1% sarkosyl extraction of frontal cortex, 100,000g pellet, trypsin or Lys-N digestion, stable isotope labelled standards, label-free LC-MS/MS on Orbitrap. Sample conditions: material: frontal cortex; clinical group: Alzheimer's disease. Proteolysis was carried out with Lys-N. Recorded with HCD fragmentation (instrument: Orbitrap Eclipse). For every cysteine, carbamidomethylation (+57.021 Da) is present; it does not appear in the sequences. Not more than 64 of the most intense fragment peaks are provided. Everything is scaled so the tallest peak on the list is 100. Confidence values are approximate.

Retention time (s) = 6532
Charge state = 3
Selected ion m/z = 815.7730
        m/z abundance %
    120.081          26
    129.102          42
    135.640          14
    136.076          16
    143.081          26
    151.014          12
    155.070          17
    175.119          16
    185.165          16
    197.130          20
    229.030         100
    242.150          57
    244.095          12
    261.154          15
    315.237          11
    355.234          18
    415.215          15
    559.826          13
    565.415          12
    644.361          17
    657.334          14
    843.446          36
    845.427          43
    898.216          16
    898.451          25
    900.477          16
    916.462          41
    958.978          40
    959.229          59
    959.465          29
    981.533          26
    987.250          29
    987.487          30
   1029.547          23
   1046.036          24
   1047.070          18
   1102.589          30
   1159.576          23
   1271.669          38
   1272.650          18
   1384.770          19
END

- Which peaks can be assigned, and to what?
  y2 261.154
y8 845.427
y9 916.462
y10 1029.547
y12 1271.669
y13 1384.770
y16^2 843.446
y18^2 981.533
y19^2 1046.036
y20^2 1102.589
b2 143.081
b3 242.150
b4 355.234
y1-H2O 129.102
y6-NH3 657.334
y9-H2O 898.451
Y immonium 136.076

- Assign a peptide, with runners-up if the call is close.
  {"AAVLEYLTAEILELAGNAARDNK": "99%"}